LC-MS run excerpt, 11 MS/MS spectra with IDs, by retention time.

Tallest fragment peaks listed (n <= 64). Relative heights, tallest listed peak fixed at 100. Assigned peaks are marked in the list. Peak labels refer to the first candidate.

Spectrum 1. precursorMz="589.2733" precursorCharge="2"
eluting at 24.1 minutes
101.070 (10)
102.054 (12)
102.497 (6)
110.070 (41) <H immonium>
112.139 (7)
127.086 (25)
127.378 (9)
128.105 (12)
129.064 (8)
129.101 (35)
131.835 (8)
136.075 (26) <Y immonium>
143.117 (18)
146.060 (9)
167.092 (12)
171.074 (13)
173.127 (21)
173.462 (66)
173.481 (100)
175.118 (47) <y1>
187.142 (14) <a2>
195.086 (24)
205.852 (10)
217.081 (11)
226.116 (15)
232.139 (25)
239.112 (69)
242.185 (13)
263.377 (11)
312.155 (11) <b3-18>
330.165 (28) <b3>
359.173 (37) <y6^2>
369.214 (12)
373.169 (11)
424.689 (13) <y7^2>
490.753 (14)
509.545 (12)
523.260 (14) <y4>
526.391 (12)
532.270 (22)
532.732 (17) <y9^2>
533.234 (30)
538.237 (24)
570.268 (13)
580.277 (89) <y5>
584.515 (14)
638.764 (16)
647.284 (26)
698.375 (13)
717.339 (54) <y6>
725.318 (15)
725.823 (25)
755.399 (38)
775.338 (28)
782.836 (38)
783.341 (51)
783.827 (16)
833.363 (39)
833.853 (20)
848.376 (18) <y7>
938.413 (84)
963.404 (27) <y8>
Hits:
  LTDMHGNAYR: 99%
Share of listed intensity explained: 28% | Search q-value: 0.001 | Neutral mass: 1176.532 Da | Order not fixed by the main ion series: N7-Y9

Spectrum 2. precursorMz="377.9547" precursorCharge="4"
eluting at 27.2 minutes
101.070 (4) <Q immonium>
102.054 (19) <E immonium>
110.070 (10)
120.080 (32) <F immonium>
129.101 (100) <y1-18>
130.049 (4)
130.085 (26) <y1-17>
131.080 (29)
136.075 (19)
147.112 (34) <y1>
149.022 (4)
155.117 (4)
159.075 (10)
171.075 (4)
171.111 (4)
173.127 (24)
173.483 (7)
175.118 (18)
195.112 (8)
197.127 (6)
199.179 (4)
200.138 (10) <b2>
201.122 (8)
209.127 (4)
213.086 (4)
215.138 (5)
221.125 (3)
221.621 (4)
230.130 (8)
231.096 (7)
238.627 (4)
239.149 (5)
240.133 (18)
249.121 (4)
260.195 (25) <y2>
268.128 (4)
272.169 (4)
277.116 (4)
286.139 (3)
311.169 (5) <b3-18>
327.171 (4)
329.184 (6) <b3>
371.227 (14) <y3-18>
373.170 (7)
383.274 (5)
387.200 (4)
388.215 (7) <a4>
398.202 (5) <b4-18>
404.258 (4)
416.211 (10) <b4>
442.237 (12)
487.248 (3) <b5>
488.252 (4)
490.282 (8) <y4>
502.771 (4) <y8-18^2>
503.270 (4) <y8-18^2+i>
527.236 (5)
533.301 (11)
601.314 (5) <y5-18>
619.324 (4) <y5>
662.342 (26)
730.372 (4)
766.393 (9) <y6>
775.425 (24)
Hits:
  AKESAQKFETELK: 99%
Share of listed intensity explained: 49% | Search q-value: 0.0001 | Protein's organism: Labeo rohita | Neutral mass: 1507.790 Da | Order not fixed by the main ion series: A1-K2, Q6-K7, T10-E11
Probable second peptide in the scan: SASLIEETKR/3 at m/z 378.54, with b2 (159.075); y1 (175.118); y3 (404.258); y4 (533.301); y5 (662.342); y6 (775.425)

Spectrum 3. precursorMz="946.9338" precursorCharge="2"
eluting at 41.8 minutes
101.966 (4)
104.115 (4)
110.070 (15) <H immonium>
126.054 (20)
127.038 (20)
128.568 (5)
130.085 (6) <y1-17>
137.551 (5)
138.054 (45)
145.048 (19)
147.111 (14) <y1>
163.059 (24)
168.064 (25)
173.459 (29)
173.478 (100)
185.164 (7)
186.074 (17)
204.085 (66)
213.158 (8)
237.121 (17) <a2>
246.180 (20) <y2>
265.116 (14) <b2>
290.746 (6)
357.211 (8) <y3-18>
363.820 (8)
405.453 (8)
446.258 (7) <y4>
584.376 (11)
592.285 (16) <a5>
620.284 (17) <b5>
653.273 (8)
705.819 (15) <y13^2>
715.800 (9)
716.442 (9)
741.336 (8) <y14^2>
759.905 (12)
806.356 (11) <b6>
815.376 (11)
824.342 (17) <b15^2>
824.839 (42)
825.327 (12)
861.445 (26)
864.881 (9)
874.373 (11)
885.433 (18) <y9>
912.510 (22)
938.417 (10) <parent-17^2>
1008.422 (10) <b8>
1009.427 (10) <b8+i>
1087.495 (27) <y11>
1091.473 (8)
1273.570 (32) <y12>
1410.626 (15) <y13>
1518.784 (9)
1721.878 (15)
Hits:
  TYFAHWSDHSAGSAEVK: 99%
Share of listed intensity explained: 33% | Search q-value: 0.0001 | Protein's organism: Labeo rohita | Neutral mass: 1891.853 Da | Order not fixed by the main ion series: T1-Y2, S7-D8, H9-S13, A14-E15

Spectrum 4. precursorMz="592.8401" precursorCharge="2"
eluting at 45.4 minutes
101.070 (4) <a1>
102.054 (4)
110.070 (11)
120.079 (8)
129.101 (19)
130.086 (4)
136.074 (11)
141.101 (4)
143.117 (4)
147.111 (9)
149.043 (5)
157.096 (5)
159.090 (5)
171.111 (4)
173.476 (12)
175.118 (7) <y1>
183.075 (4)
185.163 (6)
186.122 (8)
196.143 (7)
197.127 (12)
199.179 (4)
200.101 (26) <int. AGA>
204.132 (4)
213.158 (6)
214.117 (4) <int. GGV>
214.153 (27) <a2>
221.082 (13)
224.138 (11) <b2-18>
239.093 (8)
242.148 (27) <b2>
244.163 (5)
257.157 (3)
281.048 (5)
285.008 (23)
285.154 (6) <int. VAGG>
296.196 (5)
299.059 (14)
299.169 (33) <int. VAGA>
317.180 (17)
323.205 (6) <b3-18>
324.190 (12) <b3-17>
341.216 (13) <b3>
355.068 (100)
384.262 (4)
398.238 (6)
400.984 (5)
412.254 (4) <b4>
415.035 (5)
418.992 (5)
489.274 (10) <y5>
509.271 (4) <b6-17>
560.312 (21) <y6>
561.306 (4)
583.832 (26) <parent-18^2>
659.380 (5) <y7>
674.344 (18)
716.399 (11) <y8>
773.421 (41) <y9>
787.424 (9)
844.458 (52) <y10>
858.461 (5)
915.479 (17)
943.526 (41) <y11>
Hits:
  QLVAGGVAGAVSR: 99%
Share of listed intensity explained: 48% | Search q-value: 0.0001 | Neutral mass: 1183.666 Da | Order not fixed by the main ion series: Q1-L2, G9-S12

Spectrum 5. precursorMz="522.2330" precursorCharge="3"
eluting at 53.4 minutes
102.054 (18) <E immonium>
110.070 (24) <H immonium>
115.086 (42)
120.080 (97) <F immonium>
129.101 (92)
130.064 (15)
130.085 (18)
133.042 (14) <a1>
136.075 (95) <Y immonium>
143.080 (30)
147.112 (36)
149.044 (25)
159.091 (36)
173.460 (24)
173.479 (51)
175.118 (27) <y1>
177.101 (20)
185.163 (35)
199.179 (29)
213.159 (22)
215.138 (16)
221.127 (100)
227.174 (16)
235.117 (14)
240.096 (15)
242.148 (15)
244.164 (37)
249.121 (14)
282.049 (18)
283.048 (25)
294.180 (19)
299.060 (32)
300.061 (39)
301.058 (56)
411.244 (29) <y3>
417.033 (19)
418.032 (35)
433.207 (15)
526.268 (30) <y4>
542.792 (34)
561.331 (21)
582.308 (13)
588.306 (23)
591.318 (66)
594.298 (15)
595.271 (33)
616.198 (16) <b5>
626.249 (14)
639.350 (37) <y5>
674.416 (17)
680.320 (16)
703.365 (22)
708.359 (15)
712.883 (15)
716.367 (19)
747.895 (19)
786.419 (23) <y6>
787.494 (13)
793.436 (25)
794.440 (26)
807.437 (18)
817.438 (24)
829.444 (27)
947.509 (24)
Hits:
  C(+57.02)PDNEYFLDHVR: 99%
Share of listed intensity explained: 22% | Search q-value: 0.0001 | Neutral mass: 1563.677 Da | Order not fixed by the main ion series: C1-E5, H10-V11

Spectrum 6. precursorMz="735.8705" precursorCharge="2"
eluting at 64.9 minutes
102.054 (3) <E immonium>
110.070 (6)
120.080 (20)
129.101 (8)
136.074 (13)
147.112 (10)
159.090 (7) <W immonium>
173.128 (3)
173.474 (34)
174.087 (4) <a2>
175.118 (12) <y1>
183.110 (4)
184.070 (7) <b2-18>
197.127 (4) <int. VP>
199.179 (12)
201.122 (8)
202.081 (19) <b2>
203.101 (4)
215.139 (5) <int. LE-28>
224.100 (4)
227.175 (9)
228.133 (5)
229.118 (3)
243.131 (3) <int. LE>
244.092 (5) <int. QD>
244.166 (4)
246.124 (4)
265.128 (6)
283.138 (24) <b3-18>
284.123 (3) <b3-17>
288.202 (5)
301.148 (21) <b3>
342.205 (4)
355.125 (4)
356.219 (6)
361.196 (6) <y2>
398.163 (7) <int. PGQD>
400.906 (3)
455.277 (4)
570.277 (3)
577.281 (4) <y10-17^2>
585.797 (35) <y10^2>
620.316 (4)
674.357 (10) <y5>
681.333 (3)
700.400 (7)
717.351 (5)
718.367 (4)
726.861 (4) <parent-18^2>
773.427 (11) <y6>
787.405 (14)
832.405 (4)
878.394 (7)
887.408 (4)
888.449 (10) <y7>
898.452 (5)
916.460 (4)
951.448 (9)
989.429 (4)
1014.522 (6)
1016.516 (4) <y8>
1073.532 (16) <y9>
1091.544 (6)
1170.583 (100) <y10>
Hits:
  NSVPGQDVALEWR: 99%
Share of listed intensity explained: 54% | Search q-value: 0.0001 | Protein's organism: Labeo rohita | Neutral mass: 1469.726 Da | Order not fixed by the main ion series: N1-S2, A9-E11

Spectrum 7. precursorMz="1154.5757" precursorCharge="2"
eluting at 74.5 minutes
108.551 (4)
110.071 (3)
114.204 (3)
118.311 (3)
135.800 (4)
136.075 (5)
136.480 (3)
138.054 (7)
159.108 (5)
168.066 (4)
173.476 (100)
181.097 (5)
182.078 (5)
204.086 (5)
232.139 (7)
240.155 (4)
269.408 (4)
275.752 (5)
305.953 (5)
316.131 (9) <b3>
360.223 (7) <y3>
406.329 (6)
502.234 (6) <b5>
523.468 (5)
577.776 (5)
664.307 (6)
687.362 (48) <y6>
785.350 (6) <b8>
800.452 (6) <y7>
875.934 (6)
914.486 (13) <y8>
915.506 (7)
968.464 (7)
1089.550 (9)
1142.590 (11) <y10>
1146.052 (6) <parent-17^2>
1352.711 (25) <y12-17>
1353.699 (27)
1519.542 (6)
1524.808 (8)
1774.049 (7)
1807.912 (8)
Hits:
  MPSVSGPEGPNIEVNLPETNVK: 90%
Share of listed intensity explained: 32% | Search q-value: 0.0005 | Protein's organism: Labeo rohita | Neutral mass: 2307.137 Da | Order not fixed by the main ion series: M1-S3, V4-S5, G6-E8, G9-I12, E13-V14, P17-T19, N20-K22

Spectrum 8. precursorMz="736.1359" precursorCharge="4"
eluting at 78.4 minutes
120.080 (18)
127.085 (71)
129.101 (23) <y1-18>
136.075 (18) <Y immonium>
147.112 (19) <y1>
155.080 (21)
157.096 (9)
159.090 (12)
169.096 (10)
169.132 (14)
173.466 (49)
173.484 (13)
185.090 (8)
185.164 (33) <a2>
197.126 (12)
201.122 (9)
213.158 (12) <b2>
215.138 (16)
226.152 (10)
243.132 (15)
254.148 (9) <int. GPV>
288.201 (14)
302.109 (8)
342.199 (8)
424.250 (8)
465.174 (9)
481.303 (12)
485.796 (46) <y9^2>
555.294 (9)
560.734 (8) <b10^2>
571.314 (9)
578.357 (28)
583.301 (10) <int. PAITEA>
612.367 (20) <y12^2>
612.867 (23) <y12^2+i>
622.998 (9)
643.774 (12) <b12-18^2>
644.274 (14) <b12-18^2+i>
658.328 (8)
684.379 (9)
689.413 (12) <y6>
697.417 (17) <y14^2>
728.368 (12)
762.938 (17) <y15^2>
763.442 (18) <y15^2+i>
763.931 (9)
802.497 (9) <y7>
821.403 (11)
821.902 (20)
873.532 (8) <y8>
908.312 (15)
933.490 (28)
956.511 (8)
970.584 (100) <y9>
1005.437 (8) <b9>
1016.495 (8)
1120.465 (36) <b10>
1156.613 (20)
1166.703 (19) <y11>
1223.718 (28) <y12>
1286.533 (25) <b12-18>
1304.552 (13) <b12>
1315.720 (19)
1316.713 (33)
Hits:
  IVSYHTSGC(+57.02)DPSIMGIGPVPAITEALKK: 90%
Share of listed intensity explained: 48% | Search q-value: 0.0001 | Neutral mass: 2940.514 Da | Order not fixed by the main ion series: I1-V2, S3-C9, P11-S12, G15-I16, P18-V19, T23-K27

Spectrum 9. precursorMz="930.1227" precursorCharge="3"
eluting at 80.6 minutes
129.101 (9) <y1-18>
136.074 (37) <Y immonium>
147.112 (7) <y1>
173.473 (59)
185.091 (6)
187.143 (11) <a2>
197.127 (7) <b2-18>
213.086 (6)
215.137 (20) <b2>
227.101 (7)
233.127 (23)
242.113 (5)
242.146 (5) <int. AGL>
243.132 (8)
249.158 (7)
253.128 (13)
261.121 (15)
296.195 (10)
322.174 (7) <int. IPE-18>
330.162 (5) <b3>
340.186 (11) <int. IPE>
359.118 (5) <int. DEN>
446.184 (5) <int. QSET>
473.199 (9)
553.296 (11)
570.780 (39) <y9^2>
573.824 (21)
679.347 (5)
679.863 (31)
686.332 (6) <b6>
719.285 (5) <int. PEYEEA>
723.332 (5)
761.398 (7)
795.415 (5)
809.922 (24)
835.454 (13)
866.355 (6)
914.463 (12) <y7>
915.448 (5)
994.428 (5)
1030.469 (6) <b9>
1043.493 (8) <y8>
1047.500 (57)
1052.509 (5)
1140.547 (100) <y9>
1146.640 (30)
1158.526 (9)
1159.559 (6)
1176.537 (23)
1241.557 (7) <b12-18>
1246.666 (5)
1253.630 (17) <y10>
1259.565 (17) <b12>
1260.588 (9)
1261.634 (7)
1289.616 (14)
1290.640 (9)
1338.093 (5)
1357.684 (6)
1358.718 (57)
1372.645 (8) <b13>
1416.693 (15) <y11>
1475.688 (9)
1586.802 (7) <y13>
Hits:
  ITDENLQSETAGLYIPEYEEAFKK: 99%
Share of listed intensity explained: 40% | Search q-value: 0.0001 | Protein's organism: Labeo rohita | Neutral mass: 2787.346 Da | Order not fixed by the main ion series: I1-T2, E4-L6, Q7-E9, T10-A11, Y18-K23

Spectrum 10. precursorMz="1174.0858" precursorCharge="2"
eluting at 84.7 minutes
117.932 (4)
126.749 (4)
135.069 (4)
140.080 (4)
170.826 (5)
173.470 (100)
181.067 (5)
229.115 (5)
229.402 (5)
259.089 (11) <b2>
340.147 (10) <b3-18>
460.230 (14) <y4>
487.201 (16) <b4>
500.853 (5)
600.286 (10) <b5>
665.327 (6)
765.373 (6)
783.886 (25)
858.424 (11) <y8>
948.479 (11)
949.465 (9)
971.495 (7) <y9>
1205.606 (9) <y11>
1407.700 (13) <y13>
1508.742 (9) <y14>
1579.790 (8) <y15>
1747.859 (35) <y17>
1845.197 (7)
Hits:
  EEVELPAATTTYALNGLNPGMR: 90%
Share of listed intensity explained: 43% | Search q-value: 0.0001 | Neutral mass: 2346.157 Da | Order not fixed by the main ion series: V3-E4, P6-A7, Y12-A13, N15-N18, P19-R22

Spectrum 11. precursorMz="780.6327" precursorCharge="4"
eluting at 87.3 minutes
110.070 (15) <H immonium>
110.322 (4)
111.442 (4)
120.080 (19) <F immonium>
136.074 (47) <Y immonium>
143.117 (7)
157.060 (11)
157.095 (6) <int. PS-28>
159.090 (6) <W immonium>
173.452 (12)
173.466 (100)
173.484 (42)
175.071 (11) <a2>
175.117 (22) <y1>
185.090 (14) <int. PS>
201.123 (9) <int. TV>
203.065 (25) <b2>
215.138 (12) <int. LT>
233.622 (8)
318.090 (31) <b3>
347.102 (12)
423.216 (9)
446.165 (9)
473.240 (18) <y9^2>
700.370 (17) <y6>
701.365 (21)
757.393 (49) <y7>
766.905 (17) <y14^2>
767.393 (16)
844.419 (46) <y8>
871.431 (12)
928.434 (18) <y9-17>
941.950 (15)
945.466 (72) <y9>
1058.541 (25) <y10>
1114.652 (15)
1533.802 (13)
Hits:
  SDDPSQTSSFLWHVPLTYITSGSTTVHR: 90%
Share of listed intensity explained: 61% | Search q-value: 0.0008 | Protein's organism: Labeo rohita | Neutral mass: 3118.502 Da | Order not fixed by the main ion series: S1-D2, P4-V14, P15-Y18, S23-H27

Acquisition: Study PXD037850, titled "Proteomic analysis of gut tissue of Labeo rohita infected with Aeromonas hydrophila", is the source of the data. The sample under study is from Labeo rohita. Recorded for this sample: material: intestine tissue; treatment: vehicle (PBS injection); time: 48 hours post infection. Enzymatic digestion was performed using trypsin. Precursors were fragmented using HCD; instrument: Orbitrap Fusion.